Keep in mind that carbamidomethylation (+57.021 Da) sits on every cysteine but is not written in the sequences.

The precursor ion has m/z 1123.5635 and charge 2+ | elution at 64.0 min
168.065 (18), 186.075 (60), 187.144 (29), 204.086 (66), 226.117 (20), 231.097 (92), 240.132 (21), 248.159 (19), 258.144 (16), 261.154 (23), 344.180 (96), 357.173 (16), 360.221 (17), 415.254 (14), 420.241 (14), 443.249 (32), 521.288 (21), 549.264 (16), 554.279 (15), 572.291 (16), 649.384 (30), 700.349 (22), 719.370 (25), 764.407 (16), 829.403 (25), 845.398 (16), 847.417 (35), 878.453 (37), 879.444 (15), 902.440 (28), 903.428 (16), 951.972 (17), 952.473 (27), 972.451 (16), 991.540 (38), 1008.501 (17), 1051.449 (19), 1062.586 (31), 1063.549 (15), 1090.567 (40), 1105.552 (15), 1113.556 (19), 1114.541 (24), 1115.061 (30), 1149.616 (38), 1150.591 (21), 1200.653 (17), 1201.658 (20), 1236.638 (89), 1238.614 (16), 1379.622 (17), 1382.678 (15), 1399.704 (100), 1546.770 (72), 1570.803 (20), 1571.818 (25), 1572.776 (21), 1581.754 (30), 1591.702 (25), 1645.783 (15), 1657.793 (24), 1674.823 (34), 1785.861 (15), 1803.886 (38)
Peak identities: 1399.704 [y13], 344.180 [b3], 231.097 [b2], 1236.638 [y12], 1546.770 [y14], 1149.616 [y11], 991.540 [y9], 1803.886 [y16], 878.453 [y8], 847.417 [b7], 1674.823 [y15], 443.249 [b4], 1062.586 [y10], 649.384 [y6], 1115.061 [precursor-NH3++], 902.440 [y16++], 952.473 [y17++ iso1], 829.403 [b7-H2O], 1657.793 [y15-NH3], 1114.541 [precursor-H2O++], 700.349 [b6], 521.288 [y5], 248.159 [y2], 1008.501 [y18++], 951.972 [y17++], 357.173 [VEQ internal], 572.291 [b5], 764.407 [y7], 1785.861 [y16-H2O], 1382.678 [y13-NH3], 554.279 [b5-H2O], 420.241 [y4], 415.254 [a4]
Candidate: TEIVEQFYSSALNDKTTATK (prob. 0.99)
PTMs: none
Monoisotopic mass: 2245.1114 Da
Precursor mass error: +0.5 ppm
Protein match: Ubiquitin carboxyl-terminal hydrolase (100122689, A0A7M7TC85)
Residues the ladder does not order: T1-E2, T17-A18, T19-K20

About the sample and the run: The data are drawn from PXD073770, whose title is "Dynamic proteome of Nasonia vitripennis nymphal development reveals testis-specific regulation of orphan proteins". Source species: Nasonia vitripennis. Protease: trypsin. The instrument used was Q Exactive HF.